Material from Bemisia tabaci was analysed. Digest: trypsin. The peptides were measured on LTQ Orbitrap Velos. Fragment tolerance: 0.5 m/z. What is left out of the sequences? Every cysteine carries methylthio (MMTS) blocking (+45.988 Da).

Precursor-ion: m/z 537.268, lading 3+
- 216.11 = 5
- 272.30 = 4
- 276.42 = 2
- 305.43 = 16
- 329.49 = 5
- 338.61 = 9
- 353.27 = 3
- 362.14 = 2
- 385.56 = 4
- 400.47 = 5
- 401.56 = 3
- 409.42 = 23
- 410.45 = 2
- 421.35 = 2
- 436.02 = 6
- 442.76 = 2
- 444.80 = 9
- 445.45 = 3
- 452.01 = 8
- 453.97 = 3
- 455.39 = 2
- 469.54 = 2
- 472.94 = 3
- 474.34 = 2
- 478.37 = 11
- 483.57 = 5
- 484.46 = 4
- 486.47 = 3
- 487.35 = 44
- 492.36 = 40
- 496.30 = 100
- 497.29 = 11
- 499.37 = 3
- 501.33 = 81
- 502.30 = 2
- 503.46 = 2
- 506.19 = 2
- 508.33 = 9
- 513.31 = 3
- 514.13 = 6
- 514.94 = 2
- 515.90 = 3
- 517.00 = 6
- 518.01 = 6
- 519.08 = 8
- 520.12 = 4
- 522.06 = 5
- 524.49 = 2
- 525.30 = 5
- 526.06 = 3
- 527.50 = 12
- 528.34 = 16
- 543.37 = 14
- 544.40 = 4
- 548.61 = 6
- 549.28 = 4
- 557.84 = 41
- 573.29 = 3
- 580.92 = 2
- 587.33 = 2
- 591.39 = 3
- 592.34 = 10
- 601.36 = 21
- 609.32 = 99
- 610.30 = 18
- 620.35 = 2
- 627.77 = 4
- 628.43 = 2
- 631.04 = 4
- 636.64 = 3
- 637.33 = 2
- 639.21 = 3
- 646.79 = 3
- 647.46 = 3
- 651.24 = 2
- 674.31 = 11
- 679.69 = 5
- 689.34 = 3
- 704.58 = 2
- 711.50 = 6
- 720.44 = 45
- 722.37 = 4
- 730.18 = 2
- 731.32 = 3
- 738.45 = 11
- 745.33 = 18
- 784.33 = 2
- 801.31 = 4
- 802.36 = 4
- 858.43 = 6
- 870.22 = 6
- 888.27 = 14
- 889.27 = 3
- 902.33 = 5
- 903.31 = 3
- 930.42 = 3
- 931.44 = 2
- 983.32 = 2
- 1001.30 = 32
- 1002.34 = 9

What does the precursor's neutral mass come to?
It is 1608.782 Da, since (m/z − 1.00728) × 3 gives that value.

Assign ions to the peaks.
y3 at 409.42, y4 at 496.30, y5 at 609.32, y5^2 at 305.43, y6 at 722.37, y12^2 at 720.44, b4 at 474.34, b7 at 801.31, b8 at 888.27, b8^2 at 444.80, b9 at 1001.30, b9^2 at 501.33, b10^2 at 557.84, b11^2 at 601.36, y4-H2O at 478.37, b9-H2O^2 at 492.36, a5 at 543.37, y5-NH3 or b11-H2O^2 at 592.34, y3 iso1 at 410.45, y4 iso1 at 497.29, y5 iso1 at 610.30, b8 iso1 at 889.27, b9 iso1 at 1002.34

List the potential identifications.
AVM[+15.9949]RPDDSIISAYR
Conf.: 90%
Runners-up: none found

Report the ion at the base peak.
For m/z 496.30, the assignment is y4: the last 4 residues (SAYR), charge 1+.

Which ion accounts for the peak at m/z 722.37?
The ion y6 accounts for m/z 722.37: the last 6 residues (IISAYR), charge 1+.

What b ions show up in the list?
b4, b7, b8, b9, b10 and b11.